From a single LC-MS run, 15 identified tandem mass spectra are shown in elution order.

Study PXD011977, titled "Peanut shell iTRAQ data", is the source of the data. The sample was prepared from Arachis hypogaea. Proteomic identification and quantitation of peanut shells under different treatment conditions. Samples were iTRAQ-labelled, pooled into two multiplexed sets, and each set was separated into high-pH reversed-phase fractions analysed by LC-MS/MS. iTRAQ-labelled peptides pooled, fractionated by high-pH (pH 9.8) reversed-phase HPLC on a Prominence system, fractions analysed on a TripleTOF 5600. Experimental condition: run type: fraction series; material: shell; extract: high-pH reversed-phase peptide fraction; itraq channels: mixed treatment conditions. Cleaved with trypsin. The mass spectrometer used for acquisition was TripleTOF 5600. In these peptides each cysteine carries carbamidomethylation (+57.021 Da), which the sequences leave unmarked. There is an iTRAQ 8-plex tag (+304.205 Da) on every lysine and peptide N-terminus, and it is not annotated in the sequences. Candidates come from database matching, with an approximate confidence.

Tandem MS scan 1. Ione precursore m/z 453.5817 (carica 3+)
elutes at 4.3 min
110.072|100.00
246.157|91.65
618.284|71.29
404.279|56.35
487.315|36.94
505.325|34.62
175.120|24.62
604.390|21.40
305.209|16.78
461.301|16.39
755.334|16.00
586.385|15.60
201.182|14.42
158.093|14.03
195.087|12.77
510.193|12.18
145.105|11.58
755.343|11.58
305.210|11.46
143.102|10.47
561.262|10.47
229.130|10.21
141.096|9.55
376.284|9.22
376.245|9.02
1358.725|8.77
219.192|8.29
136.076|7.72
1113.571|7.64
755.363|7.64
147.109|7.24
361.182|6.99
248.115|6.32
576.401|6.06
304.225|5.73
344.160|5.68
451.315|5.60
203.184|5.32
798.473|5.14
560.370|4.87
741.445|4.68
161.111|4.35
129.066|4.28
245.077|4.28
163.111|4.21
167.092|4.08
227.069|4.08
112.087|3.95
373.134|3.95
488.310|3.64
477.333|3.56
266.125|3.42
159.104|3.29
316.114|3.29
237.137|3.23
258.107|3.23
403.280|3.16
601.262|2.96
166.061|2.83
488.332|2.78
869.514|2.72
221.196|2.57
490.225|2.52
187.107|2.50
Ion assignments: 175.120 (y1 +R), 246.157 (y2 +A), 361.182 (y3 +D), 490.225 (y4 +E), 561.262 (y5 +A), 618.284 (y6 +G), 755.343 (y7 +H), 404.279 (b1 +V), 505.325 (b2 +T), 604.390 (b3 +V), 741.445 (b4 +H), 798.473 (b5 +G), 869.514 (b6 +A), 1113.571 (b8 +ED), 158.093 (y1-NH3), 229.130 (y2-NH3), 344.160 (y3-NH3), 601.262 (y6-NH3), 487.315 (b2-H2O), 586.385 (b3-H2O), 376.284 (a1), 477.333 (a2), 576.401 (a3), 1358.725 (precursor), 129.066 (internal GA), 167.092 (internal HG-CO), 195.087 (internal HG), 245.077 (internal ED), 258.107 (internal GAE), 266.125 (internal HGA), 316.114 (internal AED), 373.134 (internal GAED), 110.072 (H immonium), 112.087 (R-NH3 immonium), 305.210 (tag ion)
Possible identities:
1. VTVHGAEDAR (confidence 99%)
PTMs: only the fixed ones
Monoisotopic mass: 1357.7257 Da
Mass error: -1.8 ppm
Cleavages seen: 9 of 9
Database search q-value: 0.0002
Order taken from the database: none

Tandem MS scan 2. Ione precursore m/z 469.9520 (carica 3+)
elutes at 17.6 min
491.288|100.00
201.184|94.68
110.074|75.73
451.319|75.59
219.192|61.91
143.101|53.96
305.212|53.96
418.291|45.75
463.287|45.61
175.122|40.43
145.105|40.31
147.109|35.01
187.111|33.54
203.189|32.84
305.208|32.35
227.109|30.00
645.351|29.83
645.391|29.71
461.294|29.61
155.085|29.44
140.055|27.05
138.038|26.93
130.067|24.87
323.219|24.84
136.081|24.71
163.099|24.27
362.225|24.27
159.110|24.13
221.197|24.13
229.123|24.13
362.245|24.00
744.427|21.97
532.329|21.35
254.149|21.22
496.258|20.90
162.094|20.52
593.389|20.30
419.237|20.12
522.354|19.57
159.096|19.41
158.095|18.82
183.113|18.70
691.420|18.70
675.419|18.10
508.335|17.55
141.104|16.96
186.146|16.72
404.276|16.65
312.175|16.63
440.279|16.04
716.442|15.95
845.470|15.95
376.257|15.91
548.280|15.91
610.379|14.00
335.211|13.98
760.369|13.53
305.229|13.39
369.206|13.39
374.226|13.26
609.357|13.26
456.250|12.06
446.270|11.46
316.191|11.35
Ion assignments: 451.319 (y1 +K), 522.354 (y2 +A), 593.389 (y3 +A), 491.288 (b1 +W), 645.351 (b3 +PG), 744.427 (b4 +V), 463.287 (a1), 305.212 (tag ion)
Possible identities:
1. WPGVAAAK (confidence 90%)
PTMs: only the fixed ones
Monoisotopic mass: 1406.8495 Da
Mass error: -10.9 ppm
Cleavages seen: 6 of 7
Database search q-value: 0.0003
Order taken from the database: P2-G3

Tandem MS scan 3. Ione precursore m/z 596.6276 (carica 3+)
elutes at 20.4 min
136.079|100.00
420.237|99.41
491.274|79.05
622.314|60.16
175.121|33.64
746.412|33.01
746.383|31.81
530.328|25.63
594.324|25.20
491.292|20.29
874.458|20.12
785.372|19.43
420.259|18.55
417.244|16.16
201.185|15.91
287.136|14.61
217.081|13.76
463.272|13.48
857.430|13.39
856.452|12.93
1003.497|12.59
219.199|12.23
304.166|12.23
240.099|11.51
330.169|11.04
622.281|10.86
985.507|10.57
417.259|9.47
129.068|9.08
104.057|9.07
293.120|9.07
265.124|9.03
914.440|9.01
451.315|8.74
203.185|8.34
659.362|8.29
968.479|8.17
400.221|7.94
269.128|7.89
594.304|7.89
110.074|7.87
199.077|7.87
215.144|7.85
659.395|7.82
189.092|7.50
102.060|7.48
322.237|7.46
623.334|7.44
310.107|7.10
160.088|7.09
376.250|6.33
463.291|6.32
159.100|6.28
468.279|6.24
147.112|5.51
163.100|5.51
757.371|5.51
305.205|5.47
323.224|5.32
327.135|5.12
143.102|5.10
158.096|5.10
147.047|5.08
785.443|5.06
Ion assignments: 175.121 (y1 +R), 304.166 (y2 +E), 417.244 (y3 +I), 530.328 (y4 +L), 659.362 (y5 +E), 746.412 (y6 +S), 874.458 (y7 +Q), 1003.497 (y8 +E), 420.237 (b1 +D), 491.274 (b2 +A), 622.314 (b3 +M), 785.372 (b4 +Y), 914.440 (b5 +E), 287.136 (y2-NH3), 400.221 (y3-NH3), 856.452 (y7-H2O), 857.430 (y7-NH3), 985.507 (y8-H2O), 594.324 (a3), 217.081 (internal SE)
Possible identities:
1. DAMYEQSELIER (confidence 99%)
PTMs: only the fixed ones
Monoisotopic mass: 1786.8714 Da
Mass error: -5.8 ppm
Cleavages seen: 11 of 11
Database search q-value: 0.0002
Order taken from the database: none

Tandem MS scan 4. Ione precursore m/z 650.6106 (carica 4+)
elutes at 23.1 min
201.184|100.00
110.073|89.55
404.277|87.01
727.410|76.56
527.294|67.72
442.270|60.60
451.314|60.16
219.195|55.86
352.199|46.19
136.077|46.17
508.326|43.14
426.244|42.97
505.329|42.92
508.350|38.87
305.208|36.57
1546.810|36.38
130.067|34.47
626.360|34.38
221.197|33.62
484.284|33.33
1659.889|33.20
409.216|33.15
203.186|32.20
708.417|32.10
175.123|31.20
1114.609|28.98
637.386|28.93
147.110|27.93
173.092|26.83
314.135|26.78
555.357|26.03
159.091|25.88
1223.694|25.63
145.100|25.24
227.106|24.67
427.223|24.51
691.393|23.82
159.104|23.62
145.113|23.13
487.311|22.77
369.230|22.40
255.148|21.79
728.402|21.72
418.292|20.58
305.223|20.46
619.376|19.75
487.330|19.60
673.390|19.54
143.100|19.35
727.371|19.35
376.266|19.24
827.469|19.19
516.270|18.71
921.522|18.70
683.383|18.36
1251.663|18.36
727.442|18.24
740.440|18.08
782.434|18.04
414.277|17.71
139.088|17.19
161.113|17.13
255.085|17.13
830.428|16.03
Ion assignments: 451.314 (y1 +K), 637.386 (y3 +EG), 708.417 (y4 +A), 442.270 (b1 +H), 555.357 (b2 +L), 740.440 (b4 +QG), 484.284 (b6 2+ +VQ), 1114.609 (b7 +F), 626.360 (b8 2+ +H), 619.376 (y3-H2O), 691.393 (y4-NH3), 921.522 (y14-H2O 2+), 1546.810 (b11-H2O), 1659.889 (b12-H2O), 414.277 (a1), 314.135 (internal PES), 110.073 (H immonium)
Possible identities:
1. HLQGVQFHPESIITAEGK (confidence 99%)
PTMs: only the fixed ones
Monoisotopic mass: 2598.4379 Da
Mass error: -9.5 ppm
Cleavages seen: 9 of 17
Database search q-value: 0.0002
Order taken from the database: Q3-G4, V5-Q6, P9-T14, E16-G17

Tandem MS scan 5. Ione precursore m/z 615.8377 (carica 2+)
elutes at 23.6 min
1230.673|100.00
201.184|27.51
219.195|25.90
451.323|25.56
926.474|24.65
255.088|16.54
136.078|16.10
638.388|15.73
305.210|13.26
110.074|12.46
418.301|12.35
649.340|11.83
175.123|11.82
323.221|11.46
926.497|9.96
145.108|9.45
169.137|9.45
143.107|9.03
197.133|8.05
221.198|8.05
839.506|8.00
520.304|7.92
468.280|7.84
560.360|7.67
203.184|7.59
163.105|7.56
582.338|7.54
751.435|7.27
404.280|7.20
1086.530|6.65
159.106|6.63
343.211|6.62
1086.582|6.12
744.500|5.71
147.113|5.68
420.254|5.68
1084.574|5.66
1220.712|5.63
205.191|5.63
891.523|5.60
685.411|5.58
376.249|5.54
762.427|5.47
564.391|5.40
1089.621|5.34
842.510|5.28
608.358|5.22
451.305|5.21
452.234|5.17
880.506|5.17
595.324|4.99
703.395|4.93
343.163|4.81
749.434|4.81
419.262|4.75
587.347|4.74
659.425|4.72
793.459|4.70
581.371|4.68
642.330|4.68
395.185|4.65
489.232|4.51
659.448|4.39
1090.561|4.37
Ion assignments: 582.338 (y4), 520.304 (b3 +GSA), 649.340 (b4 +E), 762.427 (b5 +I), 452.234 (y3-NH3), 1230.673 (precursor)
Possible identities:
1. GSAEIFFR (confidence 90%)
PTMs: only the fixed ones
Monoisotopic mass: 1229.6711 Da
Mass error: -8.3 ppm
Cleavages seen: 3 of 7
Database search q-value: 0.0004
Order taken from the database: G1-A3, F6-R8

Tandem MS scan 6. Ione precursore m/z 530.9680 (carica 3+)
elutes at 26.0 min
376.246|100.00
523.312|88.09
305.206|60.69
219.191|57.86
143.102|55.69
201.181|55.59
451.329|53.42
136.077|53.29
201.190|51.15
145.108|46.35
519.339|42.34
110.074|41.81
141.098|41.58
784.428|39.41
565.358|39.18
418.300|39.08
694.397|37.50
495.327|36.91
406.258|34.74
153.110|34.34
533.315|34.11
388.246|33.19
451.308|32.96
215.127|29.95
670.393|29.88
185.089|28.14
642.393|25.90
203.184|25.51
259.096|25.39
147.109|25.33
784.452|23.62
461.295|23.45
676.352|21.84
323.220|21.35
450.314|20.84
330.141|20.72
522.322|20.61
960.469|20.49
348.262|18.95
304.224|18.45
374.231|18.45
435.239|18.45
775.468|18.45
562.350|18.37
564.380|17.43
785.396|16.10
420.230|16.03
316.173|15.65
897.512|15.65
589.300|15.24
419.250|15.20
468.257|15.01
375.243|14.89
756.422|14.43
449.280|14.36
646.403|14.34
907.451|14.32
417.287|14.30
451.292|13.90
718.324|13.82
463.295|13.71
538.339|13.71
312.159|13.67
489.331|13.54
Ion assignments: 451.308 (y1 +K), 565.358 (y2 +N), 694.397 (y3 +E), 376.246 (b1 +A), 523.312 (b2 +F), 670.393 (b3 +F), 784.428 (b4 +N), 897.512 (b5 +L), 495.327 (a2), 642.393 (a3)
Possible identities:
1. AFFNLENK (confidence 99%)
PTMs: only the fixed ones
Monoisotopic mass: 1589.9027 Da
Mass error: -12.9 ppm
Cleavages seen: 7 of 7
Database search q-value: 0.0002
Order taken from the database: none

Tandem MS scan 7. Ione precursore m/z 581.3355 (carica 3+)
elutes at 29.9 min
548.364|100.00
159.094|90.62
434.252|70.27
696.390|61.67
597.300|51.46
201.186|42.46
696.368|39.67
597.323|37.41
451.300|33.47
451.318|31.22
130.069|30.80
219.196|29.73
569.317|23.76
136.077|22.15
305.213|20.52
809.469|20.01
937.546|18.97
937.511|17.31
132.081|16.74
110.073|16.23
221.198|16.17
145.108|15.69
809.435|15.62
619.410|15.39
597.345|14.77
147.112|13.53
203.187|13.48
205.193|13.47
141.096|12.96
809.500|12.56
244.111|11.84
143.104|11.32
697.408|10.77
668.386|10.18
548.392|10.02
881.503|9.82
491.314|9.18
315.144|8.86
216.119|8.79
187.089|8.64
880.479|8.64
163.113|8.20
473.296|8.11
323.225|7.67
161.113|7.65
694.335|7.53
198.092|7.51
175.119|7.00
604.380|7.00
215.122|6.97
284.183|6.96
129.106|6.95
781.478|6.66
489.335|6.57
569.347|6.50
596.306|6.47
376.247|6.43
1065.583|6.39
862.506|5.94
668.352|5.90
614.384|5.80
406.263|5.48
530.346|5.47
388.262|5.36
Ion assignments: 451.318 (y1 +K), 548.364 (y2 +P), 619.410 (y3 +A), 862.506 (y5 +GW), 434.252 (b1 +E), 597.323 (b2 +Y), 696.390 (b3 +V), 809.469 (b4 +I), 937.546 (b6 +AG), 406.263 (a1), 569.317 (a2), 668.386 (a3), 781.478 (a4), 315.144 (internal AGW), 136.077 (Y immonium), 159.094 (W immonium), 305.213 (tag ion)
Possible identities:
1. EYVIAGWAPK (confidence 99%)
PTMs: only the fixed ones
Monoisotopic mass: 1741.0024 Da
Mass error: -10.2 ppm
Cleavages seen: 9 of 9
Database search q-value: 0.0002
Order taken from the database: none

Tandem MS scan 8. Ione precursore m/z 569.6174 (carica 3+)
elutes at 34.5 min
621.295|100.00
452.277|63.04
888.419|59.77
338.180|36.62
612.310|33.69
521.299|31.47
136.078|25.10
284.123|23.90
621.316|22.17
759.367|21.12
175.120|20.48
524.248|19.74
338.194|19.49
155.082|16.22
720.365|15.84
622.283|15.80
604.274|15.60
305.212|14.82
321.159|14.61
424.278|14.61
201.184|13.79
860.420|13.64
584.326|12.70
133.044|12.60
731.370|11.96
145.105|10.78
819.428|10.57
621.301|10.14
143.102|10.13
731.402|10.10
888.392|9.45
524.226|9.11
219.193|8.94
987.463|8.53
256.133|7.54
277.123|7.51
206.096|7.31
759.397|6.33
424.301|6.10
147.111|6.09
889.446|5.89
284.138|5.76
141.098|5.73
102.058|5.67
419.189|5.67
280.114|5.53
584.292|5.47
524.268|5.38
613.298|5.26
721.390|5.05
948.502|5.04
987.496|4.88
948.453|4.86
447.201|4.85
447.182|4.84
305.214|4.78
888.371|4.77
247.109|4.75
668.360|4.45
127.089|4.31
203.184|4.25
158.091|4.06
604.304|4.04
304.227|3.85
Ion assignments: 175.120 (y1 +R), 338.180 (y2 +Y), 524.248 (y4 +GE), 621.301 (y5 +P), 720.365 (y6 +V), 819.428 (y7 +V), 452.277 (b1 +F), 612.310 (b2 +C), 759.367 (b3 +F), 888.419 (b4 +E), 987.496 (b5 +V), 158.091 (y1-NH3), 321.159 (y2-NH3), 604.274 (y5-NH3), 424.278 (a1), 584.326 (a2), 860.420 (a4), 155.082 (internal PG), 284.123 (internal PGE), 133.044 (C(cam) immonium), 136.078 (Y immonium), 305.212 (tag ion)
Possible identities:
1. FCFEVVPGEYR (confidence 99%)
PTMs: only the fixed ones
Monoisotopic mass: 1705.8441 Da
Mass error: -8.0 ppm
Cleavages seen: 9 of 10
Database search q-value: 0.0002
Order taken from the database: G8-E9

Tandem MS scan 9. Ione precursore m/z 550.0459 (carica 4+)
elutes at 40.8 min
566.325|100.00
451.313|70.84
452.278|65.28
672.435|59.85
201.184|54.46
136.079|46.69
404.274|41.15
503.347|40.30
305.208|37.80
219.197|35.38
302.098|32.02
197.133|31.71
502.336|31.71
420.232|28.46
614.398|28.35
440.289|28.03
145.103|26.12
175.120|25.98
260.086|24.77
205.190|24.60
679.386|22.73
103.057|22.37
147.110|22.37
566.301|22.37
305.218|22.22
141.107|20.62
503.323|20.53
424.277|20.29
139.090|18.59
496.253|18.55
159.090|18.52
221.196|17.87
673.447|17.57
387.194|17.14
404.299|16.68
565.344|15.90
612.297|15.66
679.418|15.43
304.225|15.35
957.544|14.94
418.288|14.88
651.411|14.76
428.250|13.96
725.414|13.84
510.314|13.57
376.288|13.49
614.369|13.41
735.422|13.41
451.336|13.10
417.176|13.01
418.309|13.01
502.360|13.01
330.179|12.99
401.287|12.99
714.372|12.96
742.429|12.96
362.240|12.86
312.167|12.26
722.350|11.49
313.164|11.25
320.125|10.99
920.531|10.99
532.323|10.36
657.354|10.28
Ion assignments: 451.313 (y1 +K), 614.369 (y2 +Y), 742.429 (y3 +Q), 957.544 (y5 +SQ), 452.278 (b1 +F), 566.325 (b2 +N), 679.418 (b3 +L), 725.414 (y3-NH3), 424.277 (a1), 651.411 (a3), 302.098 (internal DGE), 305.208 (tag ion)
Possible identities:
1. FNLFDGEISQQYK (confidence 99%)
PTMs: only the fixed ones
Monoisotopic mass: 2196.1676 Da
Mass error: -6.0 ppm
Cleavages seen: 7 of 12
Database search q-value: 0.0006
Order taken from the database: F4-I8, S9-Q10

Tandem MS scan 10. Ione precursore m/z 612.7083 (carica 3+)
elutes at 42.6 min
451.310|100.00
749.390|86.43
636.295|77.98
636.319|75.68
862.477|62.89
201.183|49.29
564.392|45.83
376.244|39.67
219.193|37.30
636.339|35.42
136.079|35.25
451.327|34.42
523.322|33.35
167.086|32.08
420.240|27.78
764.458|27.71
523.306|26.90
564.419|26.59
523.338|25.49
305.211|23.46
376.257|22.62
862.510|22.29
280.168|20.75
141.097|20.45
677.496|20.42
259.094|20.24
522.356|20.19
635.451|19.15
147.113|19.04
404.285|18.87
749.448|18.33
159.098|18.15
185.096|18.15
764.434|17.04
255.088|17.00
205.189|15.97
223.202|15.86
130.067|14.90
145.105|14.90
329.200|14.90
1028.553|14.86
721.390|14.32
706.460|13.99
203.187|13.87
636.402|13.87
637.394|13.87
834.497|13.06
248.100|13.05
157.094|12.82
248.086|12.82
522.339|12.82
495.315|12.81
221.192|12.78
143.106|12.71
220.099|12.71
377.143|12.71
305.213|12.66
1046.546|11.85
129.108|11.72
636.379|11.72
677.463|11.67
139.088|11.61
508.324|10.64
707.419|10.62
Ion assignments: 451.310 (y1 +K), 564.392 (y2 +L), 677.496 (y3 +I), 420.240 (b1 +D), 636.319 (b3 +TD), 749.390 (b4 +L), 862.477 (b5 +L), 1046.546 (b7 +PS), 1028.553 (b7-H2O), 305.211 (tag ion)
Possible identities:
1. DTDLLPSLILK (confidence 99%)
PTMs: only the fixed ones
Monoisotopic mass: 1835.1229 Da
Mass error: -10.8 ppm
Cleavages seen: 8 of 10
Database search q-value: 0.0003
Order taken from the database: T2-D3, P6-S7

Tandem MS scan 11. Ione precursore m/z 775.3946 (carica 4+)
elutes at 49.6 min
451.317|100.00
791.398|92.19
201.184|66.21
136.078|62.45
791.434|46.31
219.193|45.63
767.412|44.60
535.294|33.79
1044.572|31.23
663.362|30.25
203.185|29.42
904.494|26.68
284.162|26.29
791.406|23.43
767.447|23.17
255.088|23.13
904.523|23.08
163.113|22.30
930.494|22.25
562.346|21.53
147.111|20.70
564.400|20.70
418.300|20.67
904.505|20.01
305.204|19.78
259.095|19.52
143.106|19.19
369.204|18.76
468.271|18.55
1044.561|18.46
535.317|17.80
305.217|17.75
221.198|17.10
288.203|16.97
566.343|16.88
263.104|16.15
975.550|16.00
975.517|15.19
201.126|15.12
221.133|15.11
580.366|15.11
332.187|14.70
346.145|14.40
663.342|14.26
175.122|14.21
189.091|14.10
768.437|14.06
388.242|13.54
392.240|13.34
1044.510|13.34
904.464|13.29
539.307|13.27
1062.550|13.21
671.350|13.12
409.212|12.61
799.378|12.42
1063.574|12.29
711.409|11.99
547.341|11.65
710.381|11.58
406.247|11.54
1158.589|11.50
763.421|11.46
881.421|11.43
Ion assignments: 451.317 (y1 +K), 566.343 (y2 +D), 767.412 (y5 +GGS), 930.494 (y6 +Y), 1158.589 (y8 +DL), 1062.550 (y17 2+), 535.294 (b2 +TE), 663.362 (b3 +Q), 791.434 (b4 +Q), 904.505 (b5 +L), 975.550 (b6 +A), 1044.561 (b7-H2O), 763.421 (a4), 136.078 (Y immonium)
Possible identities:
1. TEQQLASLTSLTFDTDLYGGSDK (confidence 90%)
PTMs: only the fixed ones
Monoisotopic mass: 3097.5917 Da
Mass error: -13.7 ppm
Cleavages seen: 10 of 22
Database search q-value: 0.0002
Order taken from the database: T1-E2, S7-T15, D16-L17, G19-S21

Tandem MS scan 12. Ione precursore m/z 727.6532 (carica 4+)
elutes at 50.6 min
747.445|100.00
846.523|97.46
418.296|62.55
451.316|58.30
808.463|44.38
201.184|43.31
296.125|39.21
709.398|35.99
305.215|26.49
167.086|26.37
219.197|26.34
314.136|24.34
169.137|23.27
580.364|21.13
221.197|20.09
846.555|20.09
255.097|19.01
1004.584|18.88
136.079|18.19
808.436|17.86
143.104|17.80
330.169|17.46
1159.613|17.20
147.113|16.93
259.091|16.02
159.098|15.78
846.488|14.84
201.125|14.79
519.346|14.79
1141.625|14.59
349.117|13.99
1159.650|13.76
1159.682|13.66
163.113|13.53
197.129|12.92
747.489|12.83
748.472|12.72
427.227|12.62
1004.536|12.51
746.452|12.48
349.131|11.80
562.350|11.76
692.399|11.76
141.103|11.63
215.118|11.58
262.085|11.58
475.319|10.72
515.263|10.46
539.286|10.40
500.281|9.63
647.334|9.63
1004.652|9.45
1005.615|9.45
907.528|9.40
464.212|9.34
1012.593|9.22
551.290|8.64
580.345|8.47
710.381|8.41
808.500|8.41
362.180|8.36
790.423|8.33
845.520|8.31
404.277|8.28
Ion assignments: 451.316 (y1 +K), 580.364 (y2 +E), 709.398 (y3 +E), 808.463 (y4 +V), 907.528 (y5 +V), 1004.584 (y6 +P), 418.296 (b1 +I), 519.346 (b2 +T), 747.445 (b4 +LD), 846.523 (b5 +V), 1159.650 (b8 +PSE), 562.350 (y2-H2O), 1012.593 (b7-H2O), 1141.625 (b8-H2O), 197.129 (internal VP), 259.091 (internal EE), 262.085 (internal NM[Oxidation]), 349.117 (internal SNM[Oxidation])
Possible identities:
1. ITLDVPSELVALSNM[Oxidation]PVVEEK (confidence 99%)
PTMs: oxidation on M15
Monoisotopic mass: 2906.6136 Da
Mass error: -10.3 ppm
Cleavages seen: 11 of 20
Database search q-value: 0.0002
Order taken from the database: L3-D4, P6-E8, L9-M15

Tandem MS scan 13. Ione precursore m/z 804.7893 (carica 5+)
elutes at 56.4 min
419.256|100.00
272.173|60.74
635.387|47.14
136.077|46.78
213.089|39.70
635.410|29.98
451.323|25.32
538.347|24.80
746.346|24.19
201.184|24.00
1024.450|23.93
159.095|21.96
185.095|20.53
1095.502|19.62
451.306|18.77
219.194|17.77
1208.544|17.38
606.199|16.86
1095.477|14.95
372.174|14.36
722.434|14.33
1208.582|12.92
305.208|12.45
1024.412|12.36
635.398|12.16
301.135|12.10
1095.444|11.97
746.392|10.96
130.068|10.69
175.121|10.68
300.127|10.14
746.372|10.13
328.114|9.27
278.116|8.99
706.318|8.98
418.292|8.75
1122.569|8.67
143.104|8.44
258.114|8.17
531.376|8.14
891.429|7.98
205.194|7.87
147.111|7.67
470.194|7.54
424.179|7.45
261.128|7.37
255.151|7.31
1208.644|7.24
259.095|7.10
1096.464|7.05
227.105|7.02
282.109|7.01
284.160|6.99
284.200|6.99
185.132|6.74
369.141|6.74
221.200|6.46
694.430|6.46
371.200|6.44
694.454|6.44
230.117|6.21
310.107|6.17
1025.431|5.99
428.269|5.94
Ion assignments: 451.323 (y1 +K), 538.347 (y2 +S), 635.398 (y3 +P), 722.434 (y4 +S), 419.256 (b1 +N), 746.372 (b4 +PDD), 1024.450 (b6 +YD), 1095.502 (b7 +A), 1208.582 (b8 +L), 891.429 (b5-H2O), 284.160 (internal VSP), 284.200 (internal ALV), 328.114 (internal PDD), 136.077 (Y immonium)
Possible identities:
1. NPDDYDALYNWALVLQESADNVSPDSTSPSK (confidence 90%)
PTMs: only the fixed ones
Monoisotopic mass: 4018.9534 Da
Mass error: -10.7 ppm
Cleavages seen: 9 of 30
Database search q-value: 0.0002
Order taken from the database: P2-D4, Y5-D6, Y9-T27

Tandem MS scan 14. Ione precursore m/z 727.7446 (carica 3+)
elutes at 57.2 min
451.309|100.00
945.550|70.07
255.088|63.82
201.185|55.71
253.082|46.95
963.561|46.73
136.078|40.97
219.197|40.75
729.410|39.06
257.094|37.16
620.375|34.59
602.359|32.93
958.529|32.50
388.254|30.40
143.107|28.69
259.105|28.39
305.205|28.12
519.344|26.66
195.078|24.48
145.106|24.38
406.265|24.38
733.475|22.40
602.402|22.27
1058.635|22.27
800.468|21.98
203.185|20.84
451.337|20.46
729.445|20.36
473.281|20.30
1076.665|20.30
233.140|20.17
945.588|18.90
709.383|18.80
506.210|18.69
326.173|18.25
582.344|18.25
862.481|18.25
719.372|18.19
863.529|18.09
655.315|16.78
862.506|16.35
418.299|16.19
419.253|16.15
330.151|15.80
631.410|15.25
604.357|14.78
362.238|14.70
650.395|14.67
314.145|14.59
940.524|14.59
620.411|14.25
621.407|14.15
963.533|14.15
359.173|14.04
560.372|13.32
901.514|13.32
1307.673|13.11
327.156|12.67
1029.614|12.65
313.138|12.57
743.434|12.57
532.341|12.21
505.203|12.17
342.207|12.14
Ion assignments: 800.468 (y4), 901.514 (y5 +T), 958.529 (y6 +G), 406.265 (b1 +T), 519.344 (b2 +L), 733.475 (b4 +TL), 862.506 (b5 +E), 963.561 (b6 +T), 1076.665 (b7 +L), 940.524 (y6-H2O), 945.550 (b6-H2O), 1058.635 (b7-H2O)
Possible identities:
1. TLTLETLFGTAFMK (confidence 99%)
PTMs: only the fixed ones
Monoisotopic mass: 2180.2376 Da
Mass error: -11.8 ppm
Cleavages seen: 9 of 13
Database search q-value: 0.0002
Order taken from the database: T3-L4, A11-K14

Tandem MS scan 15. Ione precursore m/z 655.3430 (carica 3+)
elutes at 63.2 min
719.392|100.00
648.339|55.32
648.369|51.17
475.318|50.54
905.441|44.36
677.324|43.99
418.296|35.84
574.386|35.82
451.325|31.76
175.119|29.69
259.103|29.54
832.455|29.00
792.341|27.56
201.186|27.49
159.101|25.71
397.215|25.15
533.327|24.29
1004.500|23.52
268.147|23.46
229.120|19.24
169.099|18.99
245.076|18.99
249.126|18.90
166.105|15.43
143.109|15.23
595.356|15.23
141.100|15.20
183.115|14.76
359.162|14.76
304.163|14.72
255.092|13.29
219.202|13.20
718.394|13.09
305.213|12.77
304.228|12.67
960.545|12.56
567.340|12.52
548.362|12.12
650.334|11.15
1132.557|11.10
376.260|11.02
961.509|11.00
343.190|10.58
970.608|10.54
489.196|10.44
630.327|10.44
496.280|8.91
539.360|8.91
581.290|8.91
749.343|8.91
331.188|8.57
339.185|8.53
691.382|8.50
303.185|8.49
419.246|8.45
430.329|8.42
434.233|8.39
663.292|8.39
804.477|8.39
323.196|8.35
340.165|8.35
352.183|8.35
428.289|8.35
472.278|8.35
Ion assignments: 175.119 (y1 +R), 304.163 (y2 +E), 677.324 (y5 +EML), 792.341 (y6 +D), 905.441 (y7 +L), 1004.500 (y8 +V), 1132.557 (y9 +Q), 418.296 (b1 +I), 533.327 (b2 +D), 648.339 (b3 +D), 719.392 (b4 +A), 832.455 (b5 +L), 960.545 (b6 +Q), 650.334 (y11-NH3 2+), 804.477 (a5), 305.213 (tag ion)
Possible identities:
1. IDDALQVLDEMLER (confidence 99%)
PTMs: only the fixed ones
Monoisotopic mass: 1963.0239 Da
Mass error: -8.5 ppm
Cleavages seen: 11 of 13
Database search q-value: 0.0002
Order taken from the database: E10-L12